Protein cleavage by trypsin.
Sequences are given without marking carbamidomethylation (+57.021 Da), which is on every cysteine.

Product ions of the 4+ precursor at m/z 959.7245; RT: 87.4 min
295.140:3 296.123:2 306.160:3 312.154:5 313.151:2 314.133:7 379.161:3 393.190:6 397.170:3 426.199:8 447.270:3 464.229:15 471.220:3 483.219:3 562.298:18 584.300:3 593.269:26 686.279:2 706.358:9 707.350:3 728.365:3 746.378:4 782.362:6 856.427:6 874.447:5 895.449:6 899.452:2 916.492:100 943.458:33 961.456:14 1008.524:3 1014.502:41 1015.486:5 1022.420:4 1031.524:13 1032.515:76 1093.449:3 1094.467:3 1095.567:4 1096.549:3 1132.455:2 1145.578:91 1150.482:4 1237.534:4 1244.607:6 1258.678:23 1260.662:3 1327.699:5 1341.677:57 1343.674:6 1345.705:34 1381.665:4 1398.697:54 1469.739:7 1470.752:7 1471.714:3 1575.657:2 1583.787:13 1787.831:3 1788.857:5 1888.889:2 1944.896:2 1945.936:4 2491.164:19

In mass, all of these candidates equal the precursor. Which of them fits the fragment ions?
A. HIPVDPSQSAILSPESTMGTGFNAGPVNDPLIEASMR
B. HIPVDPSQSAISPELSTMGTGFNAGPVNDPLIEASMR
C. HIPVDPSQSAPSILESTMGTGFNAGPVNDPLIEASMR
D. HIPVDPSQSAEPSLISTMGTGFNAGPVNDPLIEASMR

The answer is A. The matched b and y ions number 24 for A, 21 for B, 21 for C and 21 for D.

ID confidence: confident
What each peak is:
int PSQ-H2O	295.140
int SPE-H2O	296.123
y2	306.160
int PVD	312.154
int PSQ	313.151
int SPE	314.133
y3	393.190
int PVND	426.199
b4	447.270
y4	464.229
int PSQSA	471.220
b5	562.298
int PSQSAI	584.300
y5	593.269
y6	706.358
b7-H2O	728.365
b7	746.378
b8-H2O	856.427
b8	874.447
y8-NH3	899.452
y8	916.492
b9-H2O	943.458
b9	961.456
b10-H2O	1014.502
b10-NH3	1015.486
y9	1031.524
b10	1032.515
b11	1145.578
y11	1244.607
b12	1258.678
b13-H2O	1327.699
y12	1341.677
b13	1345.705
y13-NH3	1381.665
y13	1398.697
y14	1469.739
y14 iso1	1470.752
y15	1583.787
y18	1888.889
y19	1945.936
y24	2491.164